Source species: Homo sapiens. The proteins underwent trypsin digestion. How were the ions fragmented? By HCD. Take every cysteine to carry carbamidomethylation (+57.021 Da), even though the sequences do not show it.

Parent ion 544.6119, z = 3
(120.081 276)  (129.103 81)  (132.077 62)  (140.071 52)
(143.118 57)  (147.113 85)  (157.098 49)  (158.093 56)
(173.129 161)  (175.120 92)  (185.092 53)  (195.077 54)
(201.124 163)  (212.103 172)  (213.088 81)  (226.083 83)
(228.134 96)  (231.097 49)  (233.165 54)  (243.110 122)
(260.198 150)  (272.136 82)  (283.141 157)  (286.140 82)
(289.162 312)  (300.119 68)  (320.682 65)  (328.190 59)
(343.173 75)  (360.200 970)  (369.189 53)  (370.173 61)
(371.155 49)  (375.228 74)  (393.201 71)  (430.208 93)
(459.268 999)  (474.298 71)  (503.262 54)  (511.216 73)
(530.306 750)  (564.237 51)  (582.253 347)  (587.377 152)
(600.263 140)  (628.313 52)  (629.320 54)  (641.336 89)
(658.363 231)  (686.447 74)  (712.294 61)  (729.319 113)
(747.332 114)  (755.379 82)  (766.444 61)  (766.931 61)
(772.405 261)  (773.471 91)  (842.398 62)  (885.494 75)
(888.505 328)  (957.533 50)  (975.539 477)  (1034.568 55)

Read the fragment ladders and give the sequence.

The precursor at m/z 544.6119, charge 3+, has a neutral mass of 1630.814 Da.

Stepping through the y ions from the C-terminus, beginning from water plus a proton (19.018):
y1 175.120: +156.102 = R
y 289.162: +114.042 = tentatively N, or G + G
y 360.200: +71.038 = A
y 459.268: +99.068 = V
y 530.306: +71.038 = A
y 658.363: +128.057 = Q
y 772.405: +114.042 = N
y 885.494: +113.089 = L/I
Intact peptide (MH+) less the final y ion: 746.33 = unidentified residues

b ions in order from the N-terminus, measured from a proton (1.007):
b2 231.097: +230.090 = a gap consistent with E + T, or M + V
b 600.263: +369.166 = unidentified residues
b 747.332: +147.069 = F

Reading, N- to C-terminus: (230.090 Da)(369.166 Da)FLNQAVA(114.042 Da)R (unresolved stretches are given as masses). Any L could be I.

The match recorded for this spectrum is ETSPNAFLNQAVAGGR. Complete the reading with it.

230.090: ET, 230.090 by calculation
369.166: SPNA, 369.165 by calculation
114.042: GG, 114.043 by calculation
The whole peptide comes to 1630.806 Da, against 1630.814 measured.

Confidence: 99%
Fragment assignments:
175.120 → y1
289.162 → y3
360.200 → y4
459.268 → y5
530.306 → y6
658.363 → y7
772.405 → y8
885.494 → y9
231.097 → b2
600.263 → b6
747.332 → b7
158.093 → y1-NH3
272.136 → y3-NH3
343.173 → y4-NH3
641.336 → y7-NH3
755.379 → y8-NH3
213.088 → b2-H2O
300.119 → b3-H2O
511.216 → b5-H2O
582.253 → b6-H2O
729.319 → b7-H2O
842.398 → b8-H2O
157.098 → internal SP-CO
185.092 → internal SP
212.103 → internal PN
228.134 → internal LN
243.110 → internal NQ
283.141 → internal PNA
286.140 → internal TSP
370.173 → internal SPNA
430.208 → internal PNAF
503.262 → internal FLNQ
120.081 → imm(F)